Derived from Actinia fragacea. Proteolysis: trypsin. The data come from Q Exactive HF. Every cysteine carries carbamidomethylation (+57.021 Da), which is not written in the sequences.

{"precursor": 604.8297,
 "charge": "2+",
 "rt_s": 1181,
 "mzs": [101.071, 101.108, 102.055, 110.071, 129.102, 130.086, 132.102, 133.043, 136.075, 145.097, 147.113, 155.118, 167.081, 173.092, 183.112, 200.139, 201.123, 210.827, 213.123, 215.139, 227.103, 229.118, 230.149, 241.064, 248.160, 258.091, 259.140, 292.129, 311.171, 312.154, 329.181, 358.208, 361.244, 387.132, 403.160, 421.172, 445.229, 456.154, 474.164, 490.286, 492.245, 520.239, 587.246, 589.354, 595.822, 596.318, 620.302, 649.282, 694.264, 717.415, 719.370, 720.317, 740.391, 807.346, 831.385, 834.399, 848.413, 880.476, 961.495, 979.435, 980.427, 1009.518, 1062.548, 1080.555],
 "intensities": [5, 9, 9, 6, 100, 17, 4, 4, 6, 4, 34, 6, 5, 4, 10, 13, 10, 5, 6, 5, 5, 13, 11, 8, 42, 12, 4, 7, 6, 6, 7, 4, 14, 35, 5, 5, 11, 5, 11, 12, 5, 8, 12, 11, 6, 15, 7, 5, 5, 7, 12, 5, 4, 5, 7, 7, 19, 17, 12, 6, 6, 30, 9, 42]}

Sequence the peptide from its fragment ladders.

The neutral mass is 1207.645 Da for the 2+ precursor at m/z 604.8297.

y-ion ladder, read starting at the C-terminus, from H2O plus a proton (19.018):
y1 147.113: +128.095 = K
y2 248.160: +101.047 = T
y3 361.244: +113.084 = L/I
y4 490.286: +129.042 = E
y5 589.354: +99.068 = V
y6 717.415: +128.061 = Q
y7 880.476: +163.061 = Y
y8 1009.518: +129.042 = E
y9 1080.555: +71.037 = A
Gap from the last y ion to MH+: 128.10 = K

b series (read from the N-terminus; start 1.007, a proton):
b2 200.139: +199.132 = perhaps A + K (order unknown)
b3 329.181: +129.042 = E
b4 492.245: +163.064 = Y
b5 620.302: +128.057 = Q
b6 719.370: +99.068 = V
b7 848.413: +129.043 = E
b8 961.495: +113.082 = L/I
b9 1062.548: +101.053 = T
Last b ion to whole peptide (MH+, less water): 128.09 = K

The matched peptide reads KAEYQVEITK and has a calculated mass of 1207.645 Da. These steps cannot tell L from I.

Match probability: 0.99
Annotated peaks: imm. Q 101.071 | a1 101.108 | imm. E 102.055 | y1-H2O 129.102 | y1-NH3 130.086 | imm. Y 136.075 | y1 147.113 | b2-NH3 183.112 | b2 200.139 | internal VE-CO 201.123 | internal IT 215.139 | internal VE 229.118 | y2-H2O 230.149 | y2 248.160 | internal YQ 292.129 | b3-H2O 311.171 | b3-NH3 312.154 | b3 329.181 | y3 361.244 | internal EYQ-H2O 403.160 | internal EYQ 421.172 | y4 490.286 | b4 492.245 | internal EYQV 520.239 | y5 589.354 | prec-H2O++ 595.822 | prec-NH3++ 596.318 | b5 620.302 | y6 717.415 | b6 719.370 | b7-NH3 831.385 | b7 848.413 | y7 880.476 | b8 961.495 | y8 1009.518 | b9 1062.548 | y9 1080.555